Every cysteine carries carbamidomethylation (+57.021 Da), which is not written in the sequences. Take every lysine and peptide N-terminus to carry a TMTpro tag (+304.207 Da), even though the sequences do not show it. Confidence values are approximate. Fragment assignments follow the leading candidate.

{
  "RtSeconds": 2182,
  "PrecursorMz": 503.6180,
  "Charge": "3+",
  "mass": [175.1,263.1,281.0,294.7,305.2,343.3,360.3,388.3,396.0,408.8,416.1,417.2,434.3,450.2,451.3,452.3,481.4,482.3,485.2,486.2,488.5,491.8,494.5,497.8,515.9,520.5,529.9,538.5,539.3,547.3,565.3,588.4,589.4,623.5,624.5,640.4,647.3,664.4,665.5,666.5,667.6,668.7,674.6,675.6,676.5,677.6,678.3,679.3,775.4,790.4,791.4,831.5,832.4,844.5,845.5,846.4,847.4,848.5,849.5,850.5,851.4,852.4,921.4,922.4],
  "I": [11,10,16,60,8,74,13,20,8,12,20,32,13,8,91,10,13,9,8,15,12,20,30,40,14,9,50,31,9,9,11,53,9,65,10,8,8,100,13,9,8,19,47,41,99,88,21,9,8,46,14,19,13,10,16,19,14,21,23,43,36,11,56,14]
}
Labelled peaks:
- y2++, 294.7
- y3++, 360.3
- b4++, 396.0
- y4++, 417.2
- b1 or y1-NH3, 434.3
- y1, 451.3
- y1 13C, 452.3
- precursor-H2O+++, 497.8
- b6++, 529.9
- y6++, 538.5
- b2, 547.3
- y2, 588.4
- y2 13C, 589.4
- b3, 676.5
- b4, 790.4
- b4 13C, 791.4
- b5, 921.4
- b5 13C, 922.4
Candidates:
* ELENMHK - confident
Formula: C53[13C]14H111N13[15N]4O19S; Precursor mass error: +0.5 ppm; Intensity explained: 39%; Taxon: Homo sapiens; Neutral mass: 1507.832 Da

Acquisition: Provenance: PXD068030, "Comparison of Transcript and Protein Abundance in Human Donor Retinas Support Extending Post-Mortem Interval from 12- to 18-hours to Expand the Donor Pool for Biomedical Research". The sample was prepared from Homo sapiens. Conditions of this sample: material: retina (macular punch inferior to fovea); mixed in multiplex: post-mortem interval 12 h and 18 h, 7 donors; fraction: high pH fraction 22% acetonitrile. Protease: trypsin. Instrument = Orbitrap Eclipse; fragmentation = CID. Expect fragment mass errors of up to 0.5 m/z.